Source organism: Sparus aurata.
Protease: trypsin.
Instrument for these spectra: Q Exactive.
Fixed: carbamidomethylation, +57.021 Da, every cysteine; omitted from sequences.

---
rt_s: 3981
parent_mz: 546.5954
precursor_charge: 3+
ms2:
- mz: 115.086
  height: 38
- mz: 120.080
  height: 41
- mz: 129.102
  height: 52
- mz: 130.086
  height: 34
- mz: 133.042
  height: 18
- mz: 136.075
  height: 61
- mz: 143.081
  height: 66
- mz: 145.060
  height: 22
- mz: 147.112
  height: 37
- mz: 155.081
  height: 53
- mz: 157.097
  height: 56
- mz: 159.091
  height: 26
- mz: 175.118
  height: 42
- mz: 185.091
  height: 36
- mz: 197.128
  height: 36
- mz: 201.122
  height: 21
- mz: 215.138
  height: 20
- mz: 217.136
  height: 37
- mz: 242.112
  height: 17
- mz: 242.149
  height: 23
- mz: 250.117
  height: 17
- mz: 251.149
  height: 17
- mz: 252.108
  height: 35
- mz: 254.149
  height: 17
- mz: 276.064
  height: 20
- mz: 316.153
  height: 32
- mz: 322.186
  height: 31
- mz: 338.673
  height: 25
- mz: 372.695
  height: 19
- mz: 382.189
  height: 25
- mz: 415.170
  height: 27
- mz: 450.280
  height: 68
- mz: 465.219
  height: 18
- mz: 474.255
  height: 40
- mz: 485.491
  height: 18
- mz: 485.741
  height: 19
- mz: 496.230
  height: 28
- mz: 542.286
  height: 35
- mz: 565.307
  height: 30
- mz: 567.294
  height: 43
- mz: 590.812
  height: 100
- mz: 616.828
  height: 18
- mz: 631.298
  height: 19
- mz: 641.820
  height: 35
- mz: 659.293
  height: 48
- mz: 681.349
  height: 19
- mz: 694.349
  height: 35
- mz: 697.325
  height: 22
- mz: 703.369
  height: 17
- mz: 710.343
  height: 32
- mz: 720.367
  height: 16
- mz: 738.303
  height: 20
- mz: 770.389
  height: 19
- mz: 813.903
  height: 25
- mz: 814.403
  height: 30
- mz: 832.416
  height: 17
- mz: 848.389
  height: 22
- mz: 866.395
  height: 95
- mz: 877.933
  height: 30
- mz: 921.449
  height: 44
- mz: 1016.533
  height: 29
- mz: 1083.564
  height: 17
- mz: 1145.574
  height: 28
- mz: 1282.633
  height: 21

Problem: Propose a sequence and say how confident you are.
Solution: MLHNYIGDEDFRK (prob. 99%)

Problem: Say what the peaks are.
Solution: imm F 120.080, y1-H2O 129.102, y1-NH3 130.086, imm Y 136.075, y1 147.112, a2 217.136, y5-H2O(2+) 338.673, b3 382.189, int HNY 415.170, y3 450.280, y11(3+) 465.219, b4 496.230, y4 565.307, a5 631.298, b5 659.293, y5 694.349, y11(2+) 697.325, y7-H2O 848.389, y7 866.395